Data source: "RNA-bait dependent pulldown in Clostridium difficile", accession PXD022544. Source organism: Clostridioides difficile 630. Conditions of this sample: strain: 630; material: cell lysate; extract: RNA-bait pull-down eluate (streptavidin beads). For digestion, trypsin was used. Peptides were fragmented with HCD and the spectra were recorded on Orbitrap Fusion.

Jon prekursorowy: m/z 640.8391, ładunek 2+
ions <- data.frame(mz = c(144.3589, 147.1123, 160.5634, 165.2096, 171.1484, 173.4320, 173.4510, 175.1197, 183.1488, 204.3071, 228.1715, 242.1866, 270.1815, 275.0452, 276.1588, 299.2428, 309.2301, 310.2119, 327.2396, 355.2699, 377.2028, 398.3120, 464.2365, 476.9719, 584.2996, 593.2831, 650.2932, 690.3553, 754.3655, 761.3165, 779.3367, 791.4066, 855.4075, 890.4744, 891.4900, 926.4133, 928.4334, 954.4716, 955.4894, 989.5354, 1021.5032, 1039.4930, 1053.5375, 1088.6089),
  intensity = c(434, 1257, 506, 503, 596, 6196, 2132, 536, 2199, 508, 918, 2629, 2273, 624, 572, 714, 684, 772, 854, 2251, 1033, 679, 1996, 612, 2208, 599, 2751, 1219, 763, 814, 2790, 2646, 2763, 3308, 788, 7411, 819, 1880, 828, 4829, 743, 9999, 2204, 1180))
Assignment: IKLFEGESTEK
Posterior probability: 99%
Calculated mass: 1279.6660 Da | Share of listed intensity explained: 43% | Bond coverage: 10 of 10 | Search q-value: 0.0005 | Taxon: Clostridioides difficile | Measured neutral mass: 1279.664 Da
What each peak is: y1 147.1123, b2 242.1866, y2 276.1588, b3 355.2699, y3 377.2028, y4 464.2365, y10 2+ 584.2996, y5 593.2831, y6 650.2932, y7 779.3367, y8 926.4133, y9 1039.4930
Likely co-fragmented peptide: KVVVTGVEM[Oxidation]FR [z=2] - y1 175.1197, b2 228.1715, b3 327.2396, y7 855.4075, y8 954.4716, y9 1053.5375